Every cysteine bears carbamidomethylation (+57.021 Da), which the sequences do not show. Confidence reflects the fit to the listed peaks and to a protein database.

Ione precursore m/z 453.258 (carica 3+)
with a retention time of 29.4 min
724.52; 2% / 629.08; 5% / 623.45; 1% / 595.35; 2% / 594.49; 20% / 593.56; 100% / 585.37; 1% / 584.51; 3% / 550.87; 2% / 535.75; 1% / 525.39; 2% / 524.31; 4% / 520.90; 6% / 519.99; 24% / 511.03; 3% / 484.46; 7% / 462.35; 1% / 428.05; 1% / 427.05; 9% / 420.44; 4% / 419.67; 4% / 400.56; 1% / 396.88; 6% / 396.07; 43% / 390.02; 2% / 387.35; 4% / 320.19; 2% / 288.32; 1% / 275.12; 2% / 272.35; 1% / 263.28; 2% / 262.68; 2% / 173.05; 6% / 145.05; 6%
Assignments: b2 at 173.05, b3 at 320.19, y3 at 387.35, y10+++ at 396.07, y7++ at 427.05, y8++ at 484.46, y9++ at 519.99, y4 at 524.31, y4 13C at 525.39, y10++ at 593.56, y11++ at 629.08, y6 at 724.52
Likeliest peptide: TAFADKTVHVLR (very strong, 99%)
Modified residues: none
Elemental formula: C61H100N18O17
Calculated monoisotopic mass: 1356.7514 Da
Share of listed intensity explained: 74%
Cleavages seen: 8 of 11
Neutral mass: 1356.752 Da

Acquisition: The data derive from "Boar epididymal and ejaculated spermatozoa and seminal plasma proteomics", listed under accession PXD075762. The origin of the sample is Sus scrofa domesticus. Sample details: strain: Pietrain; material: ejaculated spermatozoa; health: mature fertile; fraction: gel band 3; extract: SDS extraction, SDS-PAGE in-gel tryptic digest. The digestion used trypsin. Instrument and fragmentation method: LTQ Orbitrap Velos, CID. Low-resolution MS/MS; allow 0.5 m/z on fragment masses.